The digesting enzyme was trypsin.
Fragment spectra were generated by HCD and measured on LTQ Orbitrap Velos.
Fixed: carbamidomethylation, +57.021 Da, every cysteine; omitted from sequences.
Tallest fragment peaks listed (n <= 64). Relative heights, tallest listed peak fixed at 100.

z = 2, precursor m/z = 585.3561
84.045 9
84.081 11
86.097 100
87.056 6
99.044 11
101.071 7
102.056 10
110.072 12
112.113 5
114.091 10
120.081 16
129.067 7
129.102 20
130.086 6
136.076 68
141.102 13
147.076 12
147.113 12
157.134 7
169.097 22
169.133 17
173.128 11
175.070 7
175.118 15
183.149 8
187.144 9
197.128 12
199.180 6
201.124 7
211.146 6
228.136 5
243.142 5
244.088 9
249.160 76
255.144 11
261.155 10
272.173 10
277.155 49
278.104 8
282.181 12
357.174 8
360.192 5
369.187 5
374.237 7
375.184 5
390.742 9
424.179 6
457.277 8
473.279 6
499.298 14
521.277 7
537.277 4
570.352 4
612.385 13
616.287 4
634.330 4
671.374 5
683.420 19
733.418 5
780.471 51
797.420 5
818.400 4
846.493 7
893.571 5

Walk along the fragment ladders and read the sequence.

The precursor ion (m/z 585.3561, charge 2+) has a neutral mass of 1168.698 Da.

From the C-terminus, the y series, with water plus one proton (19.018) as its origin:
y1 175.118: +156.100 = R
y2 272.173: +97.055 = P
y4 499.298: +227.125 = a gap consistent with A + R, or L/I + N, or Q + V
y5 612.385: +113.087 = L/I
y6 683.420: +71.035 = A
y7 780.471: +97.051 = P
y8 893.571: +113.100 = L/I
Between the last y ion and the whole peptide (MH+): 276.13 = a gap consistent with L/I + Y

What the steps support is {276.13}LPAL{227.125}PR; they leave the rest open. I and L are not distinguished.

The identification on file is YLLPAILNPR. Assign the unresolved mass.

YL weighs 276.147, for the gap of 276.13.
LN weighs 227.127, for the gap of 227.125.
The peptide's calculated mass is 1168.697 Da.

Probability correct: 99%
Assignments:
y1 +R: 175.118
y2 +P: 272.173
y4 +LN: 499.298
y5 +I: 612.385
y6 +A: 683.420
y7 +P: 780.471
y7++: 390.742
y8 +L: 893.571
b2 +YL: 277.155
y2-NH3: 255.144
y3-NH3: 369.187
a2: 249.160
int(PA-CO): 141.102
int(PA): 169.097
int(LP-CO): 183.149
int(LP): 211.146
int(LN): 228.136
int(LPA): 282.181
imm(L/I): 86.097
imm(N): 87.056
imm(Y): 136.076